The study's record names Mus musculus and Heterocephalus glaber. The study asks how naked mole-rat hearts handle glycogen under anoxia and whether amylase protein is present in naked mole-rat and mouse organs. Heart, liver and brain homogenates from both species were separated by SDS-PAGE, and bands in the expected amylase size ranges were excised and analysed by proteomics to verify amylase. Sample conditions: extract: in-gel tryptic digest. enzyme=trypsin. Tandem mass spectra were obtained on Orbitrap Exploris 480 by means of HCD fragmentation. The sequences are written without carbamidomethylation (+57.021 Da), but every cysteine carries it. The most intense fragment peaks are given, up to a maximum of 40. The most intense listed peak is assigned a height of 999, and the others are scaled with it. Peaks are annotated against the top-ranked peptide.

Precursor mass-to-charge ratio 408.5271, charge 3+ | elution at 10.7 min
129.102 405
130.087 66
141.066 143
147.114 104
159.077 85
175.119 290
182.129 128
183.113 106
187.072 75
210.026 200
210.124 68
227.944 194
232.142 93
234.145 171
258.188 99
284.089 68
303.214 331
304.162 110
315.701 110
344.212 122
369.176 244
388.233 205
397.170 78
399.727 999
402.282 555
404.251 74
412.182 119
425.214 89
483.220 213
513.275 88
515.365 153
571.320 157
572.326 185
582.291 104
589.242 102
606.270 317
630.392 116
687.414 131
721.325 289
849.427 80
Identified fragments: 175.119: y1 +R | 304.162: y2 +E | 721.325: y5 +NW(+15.99)T | 849.427: y6 +K | 425.214: y6^2+ | 187.072: b2 +AD | 159.077: a2
Peptide matches:
#1 ADSTKNW(+15.99)TER: 40%
#2 something else: 60%
Measured neutral mass: 1222.559 Da